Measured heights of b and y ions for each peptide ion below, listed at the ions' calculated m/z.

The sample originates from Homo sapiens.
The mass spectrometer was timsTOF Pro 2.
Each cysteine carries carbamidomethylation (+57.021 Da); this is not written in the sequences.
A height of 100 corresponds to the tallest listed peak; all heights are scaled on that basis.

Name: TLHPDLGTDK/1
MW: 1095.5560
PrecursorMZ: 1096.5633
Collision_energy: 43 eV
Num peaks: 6
533.29 50 y5
564.28 64 b5
648.32 80 y6
677.36 91 b6
745.37 100 y7
950.46 96 b9

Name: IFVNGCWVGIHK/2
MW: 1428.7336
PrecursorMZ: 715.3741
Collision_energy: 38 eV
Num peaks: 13
261.16 5 b2
284.17 59 y2
397.26 52 y3
454.28 39 y4
474.27 84 b4
531.29 45 b5
553.35 83 y5
739.42 36 y6
899.46 53 y7
956.48 33 y8
1070.52 100 y9
1169.59 24 y10
1316.66 56 y11

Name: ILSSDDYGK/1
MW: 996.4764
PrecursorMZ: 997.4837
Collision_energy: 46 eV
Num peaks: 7
367.20 100 y3
597.25 80 y5
631.29 72 b6
771.32 86 y7
794.36 77 b7
851.38 26 b8
884.40 92 y8

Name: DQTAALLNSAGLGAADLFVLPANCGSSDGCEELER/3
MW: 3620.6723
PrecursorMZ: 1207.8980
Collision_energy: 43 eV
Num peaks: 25
417.25 4 y3
487.21 43 b5
546.29 50 y4
600.30 38 b6
713.38 41 b7
756.79 56 y13^2+
827.43 65 b8
840.83 62 y15^2+
892.38 42 y7
897.38 100 y16^2+
914.46 16 b9
985.49 29 b10
1042.52 64 b11
1094.44 27 y9
1134.50 44 y20^2+
1155.60 40 b12
1181.47 20 y10
1212.62 17 b13
1234.05 36 y23^2+
1238.50 18 y11
1283.66 36 b14
1319.10 47 y25^2+
1398.53 20 y12
1512.57 19 y13
1680.66 4 y15